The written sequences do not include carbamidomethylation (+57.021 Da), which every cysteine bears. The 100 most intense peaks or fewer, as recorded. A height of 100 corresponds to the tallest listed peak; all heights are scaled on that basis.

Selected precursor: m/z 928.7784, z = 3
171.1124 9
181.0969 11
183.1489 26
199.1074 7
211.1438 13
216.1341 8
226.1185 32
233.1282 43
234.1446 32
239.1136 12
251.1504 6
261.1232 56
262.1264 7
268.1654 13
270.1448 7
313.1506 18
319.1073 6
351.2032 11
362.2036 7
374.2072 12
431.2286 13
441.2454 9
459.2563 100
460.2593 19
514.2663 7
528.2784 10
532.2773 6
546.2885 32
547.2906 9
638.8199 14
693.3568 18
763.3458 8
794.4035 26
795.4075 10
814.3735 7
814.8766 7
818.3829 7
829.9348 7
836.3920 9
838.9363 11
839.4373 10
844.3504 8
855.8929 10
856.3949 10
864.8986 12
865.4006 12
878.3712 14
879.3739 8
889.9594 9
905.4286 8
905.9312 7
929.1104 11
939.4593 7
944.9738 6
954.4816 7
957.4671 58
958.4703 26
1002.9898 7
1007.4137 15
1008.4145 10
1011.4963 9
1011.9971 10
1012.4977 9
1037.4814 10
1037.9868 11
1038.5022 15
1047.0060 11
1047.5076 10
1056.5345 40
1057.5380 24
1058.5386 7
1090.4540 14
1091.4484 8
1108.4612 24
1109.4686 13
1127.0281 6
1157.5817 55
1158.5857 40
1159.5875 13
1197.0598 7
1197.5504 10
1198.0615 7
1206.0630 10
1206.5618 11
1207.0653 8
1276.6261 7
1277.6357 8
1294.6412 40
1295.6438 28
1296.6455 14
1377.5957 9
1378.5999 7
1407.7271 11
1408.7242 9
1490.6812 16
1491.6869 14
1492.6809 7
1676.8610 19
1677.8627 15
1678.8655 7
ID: YPIGTCAN[+0.9840]ETPTALHTVYTFSPQSK
Conf.: 75%
Other candidates: PYIGTCAN[+0.9840]ETPTALHTVYTFSPQSK, probability 20%
The order of two neighbouring residues is in doubt.
Precursor neutral mass: 2783.313 Da
Labelled peaks (top candidate):
  459.2563 y4
  957.4671 y8
  261.1232 b2
  1157.5817 y10
  233.1282 a2
  1056.5345 y9
  1158.5857 y10 isotope
  1294.6412 y11
  226.1185 internal PQ
  546.2885 y5
  234.1446 y2
  1295.6438 y11 isotope
  958.4703 y8 isotope
  794.4035 y7
  183.1489 internal PI-CO
  1057.5380 y9 isotope
  1108.4612 b10
  460.2593 y4 isotope
  1676.8610 y15
  313.1506 internal SPQ
  693.3568 y6
  1490.6812 b14
  1038.5022 y19-NH3++
  1677.8627 y15 isotope
  1007.4137 b9
  878.3712 b8
  1090.4540 b10-H2O
  1296.6455 y11 2nd isotope
  1491.6869 b14 isotope
  638.8199 y11-H2O++
  268.1654 internal PIG
  1109.4686 b10 isotope
  211.1438 internal PI
  1159.5875 y10 2nd isotope
  431.2286 b4
  865.4006 b16++ isotope
  374.2072 b3
  864.8986 b16++
  239.1136 internal HT
  1206.5618 y22++ isotope
  1047.0060 y19++
  1037.9868 b19-H2O++ isotope
  838.9363 y15++
  181.0969 internal TP-H2O
  1407.7271 y12
  855.8929 b16-H2O++
  1011.9971 y18++ isotope
  1206.0630 y22++
  1047.5076 y19++ isotope
  839.4373 y15++ isotope
  528.2784 y5-H2O
  1008.4145 b9 isotope
  795.4075 y7 isotope
  856.3949 b16-H2O++ isotope
  1037.4814 b19-H2O++
  1377.5957 b13
  1011.4963 y18++
  547.2906 y5 isotope
  1408.7242 y12 isotope
  171.1124 internal IG
  1012.4977 y18++ 2nd isotope
  441.2454 y4-H2O
  879.3739 b8 isotope
  1277.6357 y11-H2O isotope
  1091.4484 b10-H2O isotope
  763.3458 b7
  905.4286 b17-H2O++
  216.1341 y2-H2O
  1207.0653 y22++ 2nd isotope
  1058.5386 y9 2nd isotope
  939.4593 y8-H2O
  905.9312 b17-H2O++ isotope
  1276.6261 y11-H2O
  262.1264 b2 isotope
  362.2036 y3
  1678.8655 y15 2nd isotope
  1492.6809 b14 2nd isotope
  514.2663 b5-H2O
  270.1448 internal PTA
  199.1074 internal TP
  814.8766 b15++ isotope
  1378.5999 b13 isotope
  829.9348 y15-H2O++
  1197.0598 y22-H2O++
  814.3735 b15++
  319.1073 internal GTC
  944.9738 y17-H2O++
  251.1504 internal LH
  1127.0281 y20++
  532.2773 b5

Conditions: Origin (species): Flavobacterium johnsoniae UW101. The digestion used trypsin. The measurements were made on Orbitrap Fusion Lumos.